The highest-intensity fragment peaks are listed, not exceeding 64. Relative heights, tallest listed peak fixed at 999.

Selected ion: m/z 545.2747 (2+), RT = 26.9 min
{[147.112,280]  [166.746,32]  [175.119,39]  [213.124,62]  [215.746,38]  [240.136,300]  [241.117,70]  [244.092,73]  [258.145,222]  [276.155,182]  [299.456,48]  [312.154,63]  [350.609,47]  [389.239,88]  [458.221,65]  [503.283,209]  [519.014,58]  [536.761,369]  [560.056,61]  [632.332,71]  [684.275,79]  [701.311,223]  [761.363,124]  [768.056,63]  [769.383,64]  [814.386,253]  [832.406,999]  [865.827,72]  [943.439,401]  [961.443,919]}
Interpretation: KEAEENLEK
Probability: 99%
Modifications: none; Formula: C45H76N12O19; Monoisotopic mass: 1088.5350 Da; Error: -0.1 ppm; Share of listed intensity explained: 90%; Backbone bonds with an ion: 8 of 8; Observed mass: 1088.535 Da
Peak annotations: 147.112 y1 | 240.136 b2-H2O | 241.117 b2-NH3 | 244.092 int(EN) | 258.145 b2 | 276.155 y2 | 312.154 b3-NH3 | 389.239 y3 | 458.221 b4 | 503.283 y4 | 536.761 prec-NH3^2 | 632.332 y5 | 684.275 b6-NH3 | 701.311 b6 | 761.363 y6 | 814.386 b7 | 832.406 y7 | 943.439 b8 | 961.443 y8

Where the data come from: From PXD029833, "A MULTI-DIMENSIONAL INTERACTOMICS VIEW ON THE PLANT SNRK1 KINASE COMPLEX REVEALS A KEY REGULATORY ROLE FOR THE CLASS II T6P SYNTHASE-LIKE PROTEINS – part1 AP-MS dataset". Material from Arabidopsis thaliana was analysed. Digest: trypsin.